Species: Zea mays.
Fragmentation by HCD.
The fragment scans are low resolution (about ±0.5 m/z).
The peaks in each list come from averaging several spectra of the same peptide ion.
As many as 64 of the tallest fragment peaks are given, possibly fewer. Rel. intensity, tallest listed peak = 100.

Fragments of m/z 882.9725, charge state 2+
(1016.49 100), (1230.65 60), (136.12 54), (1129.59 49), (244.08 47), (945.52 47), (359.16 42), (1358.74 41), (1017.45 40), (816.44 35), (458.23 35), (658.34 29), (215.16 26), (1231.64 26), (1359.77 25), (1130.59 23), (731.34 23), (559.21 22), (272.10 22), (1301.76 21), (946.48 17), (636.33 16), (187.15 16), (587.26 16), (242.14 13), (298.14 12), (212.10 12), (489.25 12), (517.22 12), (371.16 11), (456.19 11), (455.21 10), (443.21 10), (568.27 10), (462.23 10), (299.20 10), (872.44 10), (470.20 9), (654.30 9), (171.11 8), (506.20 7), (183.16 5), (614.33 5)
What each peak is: 359.16 is y3 +VLK; 458.23 is y4 +V; 816.44 is y8; 945.52 is y9 +E; 1016.49 is y10 +A; 1129.59 is y11 +L; 1230.65 is y12 +T; 1301.76 is y13 +A; 1358.74 is y14 +G; 244.08 is b3 +SGV; 636.33 is b7; 242.14 is y2-H2O; 517.22 is b6-H2O; 731.34 is b8-H2O; 136.12 is immonium Y; 946.48 is y9 isotope; 1017.45 is y10 isotope; 1130.59 is y11 isotope; 1231.64 is y12 isotope; 1359.77 is y14 isotope
First choice: SGVYGATLAEADTAVVLK
Conf.: 99%
Could also be: n/a
Matched intensity: 71% | Bonds covered: 10 of 17 | Residues whose order the peaks leave open: S1-V3, A11-A14, V16-K18